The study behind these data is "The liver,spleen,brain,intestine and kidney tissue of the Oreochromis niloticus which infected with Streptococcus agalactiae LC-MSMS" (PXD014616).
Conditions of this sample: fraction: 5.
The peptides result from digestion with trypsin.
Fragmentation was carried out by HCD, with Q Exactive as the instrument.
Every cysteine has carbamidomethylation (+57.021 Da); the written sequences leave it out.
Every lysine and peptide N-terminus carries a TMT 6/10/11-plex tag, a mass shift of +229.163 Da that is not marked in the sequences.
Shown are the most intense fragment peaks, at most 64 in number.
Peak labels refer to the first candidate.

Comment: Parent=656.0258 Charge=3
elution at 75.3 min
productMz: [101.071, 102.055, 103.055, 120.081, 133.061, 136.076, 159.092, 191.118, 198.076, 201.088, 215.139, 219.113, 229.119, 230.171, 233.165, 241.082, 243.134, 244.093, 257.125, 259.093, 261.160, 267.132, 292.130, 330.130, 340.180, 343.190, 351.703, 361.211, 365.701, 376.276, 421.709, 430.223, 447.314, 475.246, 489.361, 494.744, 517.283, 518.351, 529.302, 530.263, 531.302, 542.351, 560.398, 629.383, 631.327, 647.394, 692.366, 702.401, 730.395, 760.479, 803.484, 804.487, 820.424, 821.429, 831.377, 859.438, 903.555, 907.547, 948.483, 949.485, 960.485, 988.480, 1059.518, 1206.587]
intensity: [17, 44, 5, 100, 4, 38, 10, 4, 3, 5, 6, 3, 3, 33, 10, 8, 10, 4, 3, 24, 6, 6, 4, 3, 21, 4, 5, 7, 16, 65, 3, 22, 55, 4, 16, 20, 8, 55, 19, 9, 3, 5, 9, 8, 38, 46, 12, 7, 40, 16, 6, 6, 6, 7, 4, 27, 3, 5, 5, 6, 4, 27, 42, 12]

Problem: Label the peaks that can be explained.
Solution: 376.276 y_1; 447.314 y_2; 518.351 y_3; 647.394 y_4; 760.479 y_5; 907.547 y_6; 517.283 b_3; 631.327 b_4; 730.395 b_5; 859.438 b_6; 988.480 b_7; 1059.518 b_8; 1206.587 b_9; 629.383 y_4-H2O; 702.401 a_5; 960.485 a_7; 191.118 internal AF-CO; 201.088 internal EA; 215.139 internal LE-CO; 219.113 internal AF; 229.119 internal VE; 233.165 internal FL-CO; 241.082 internal EE-H2O; 243.134 internal LE; 244.093 internal EN; 259.093 internal EE; 261.160 internal FL; 330.130 internal EEA; 102.055 E immonium; 120.081 F immonium; 230.171 intact tag

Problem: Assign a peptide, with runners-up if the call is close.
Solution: TGENVEEAFLEAAK
Match confidence: almost certain
Probably mixed in: MPAYQQLVDQAIK, 3+, precursor 655.04. Ions: 489.361 y_2; 529.302 b_3; 560.398 y_3; 692.366 b_4; 803.484 y_5; 820.424 b_5; 948.483 b_6